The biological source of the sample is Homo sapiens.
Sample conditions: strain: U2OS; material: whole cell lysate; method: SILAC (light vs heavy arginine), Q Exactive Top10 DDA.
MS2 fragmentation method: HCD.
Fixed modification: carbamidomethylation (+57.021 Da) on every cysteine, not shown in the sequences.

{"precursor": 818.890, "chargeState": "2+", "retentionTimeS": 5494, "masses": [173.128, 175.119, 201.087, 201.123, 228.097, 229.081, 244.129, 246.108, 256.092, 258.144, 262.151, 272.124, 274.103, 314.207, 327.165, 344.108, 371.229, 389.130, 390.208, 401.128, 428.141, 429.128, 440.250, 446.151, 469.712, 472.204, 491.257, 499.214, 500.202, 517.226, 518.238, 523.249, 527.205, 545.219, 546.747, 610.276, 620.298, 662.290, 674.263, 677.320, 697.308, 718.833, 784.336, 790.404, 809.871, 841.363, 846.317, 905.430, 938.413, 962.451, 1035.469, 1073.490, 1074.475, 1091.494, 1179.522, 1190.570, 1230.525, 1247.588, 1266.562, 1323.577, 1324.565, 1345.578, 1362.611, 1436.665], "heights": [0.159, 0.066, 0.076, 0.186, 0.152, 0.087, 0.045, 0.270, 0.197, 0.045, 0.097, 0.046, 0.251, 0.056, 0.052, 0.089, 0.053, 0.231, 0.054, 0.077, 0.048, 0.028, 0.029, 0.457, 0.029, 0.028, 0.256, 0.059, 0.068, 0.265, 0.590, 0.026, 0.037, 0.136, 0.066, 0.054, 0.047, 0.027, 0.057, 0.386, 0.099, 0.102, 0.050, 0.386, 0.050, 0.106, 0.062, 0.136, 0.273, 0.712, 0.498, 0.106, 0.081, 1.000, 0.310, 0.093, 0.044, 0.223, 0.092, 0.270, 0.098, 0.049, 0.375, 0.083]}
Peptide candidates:
#1 SLLGSSGPPGSSSSSSSR (prob. 99%)
PTMs: none | Share of listed intensity explained: 34% | Precursor neutral mass: 1635.765 Da | Residues whose order the peaks leave open: S1-L2
Matched peaks: 173.13 a2, 175.12 y1, 201.12 b2, 258.14 int(LGS), 262.15 y2, 314.21 b3, 371.23 b4, 440.25 b5-H2O, 469.71 y10^2, 518.24 y11^2, 523.25 y5, 546.75 y12^2, 610.28 y6, 662.29 y15^2, 697.31 y7, 718.83 y16^2, 784.34 y8, 841.36 y9, 938.41 y10, 1035.47 y11, 1074.48 y12-H2O, 1179.52 y13, 1266.56 y14, 1323.58 y15, 1436.67 y16